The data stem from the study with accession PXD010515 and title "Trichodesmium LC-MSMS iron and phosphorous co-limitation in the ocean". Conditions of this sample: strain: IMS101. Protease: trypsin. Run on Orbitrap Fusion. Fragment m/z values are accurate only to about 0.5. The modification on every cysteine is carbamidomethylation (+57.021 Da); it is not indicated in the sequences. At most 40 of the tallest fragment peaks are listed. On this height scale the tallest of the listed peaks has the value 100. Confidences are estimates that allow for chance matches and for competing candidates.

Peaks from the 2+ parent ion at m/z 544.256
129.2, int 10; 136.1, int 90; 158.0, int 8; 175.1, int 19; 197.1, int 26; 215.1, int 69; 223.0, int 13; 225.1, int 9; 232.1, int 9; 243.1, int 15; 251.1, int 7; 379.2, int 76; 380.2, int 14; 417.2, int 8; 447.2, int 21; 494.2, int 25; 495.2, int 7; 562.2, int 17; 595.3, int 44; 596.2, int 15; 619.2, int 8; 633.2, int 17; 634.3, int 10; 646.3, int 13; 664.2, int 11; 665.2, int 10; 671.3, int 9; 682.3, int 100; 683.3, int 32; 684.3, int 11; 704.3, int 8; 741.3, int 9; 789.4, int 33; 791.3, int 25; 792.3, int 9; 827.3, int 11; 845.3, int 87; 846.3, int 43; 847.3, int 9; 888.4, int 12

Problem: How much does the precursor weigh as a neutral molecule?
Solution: (m/z − 1.00728) × 2 = 1086.497 Da.

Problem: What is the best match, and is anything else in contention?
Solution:
#1 ELYSTDFGR - very high

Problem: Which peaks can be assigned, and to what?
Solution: y6 at 682.3, imm. Y at 136.1, y7 at 845.3, y3 at 379.2, a2 at 215.1, y5 at 595.3, y7 iso1 at 846.3, y6 iso1 at 683.3, y4 at 494.2, y1 at 175.1, b2 at 243.1, y5 iso1 at 596.2, y3 iso1 at 380.2, y7-H2O at 827.3, y6-H2O at 664.2, b2-H2O at 225.1, y2 at 232.1, y1-NH3 at 158.0, y4 iso1 at 495.2

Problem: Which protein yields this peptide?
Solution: PBS lyase HEAT-like repeat (Tery_0990, Q117F4), residues 280 to 288.

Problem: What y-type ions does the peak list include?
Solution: y1, y2, y3, y4, y5, y6 and y7.

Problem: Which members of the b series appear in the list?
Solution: b2.

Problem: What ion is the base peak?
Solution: The identity of the m/z 682.3 peak is y6: the last 6 residues (STDFGR), charge 1+.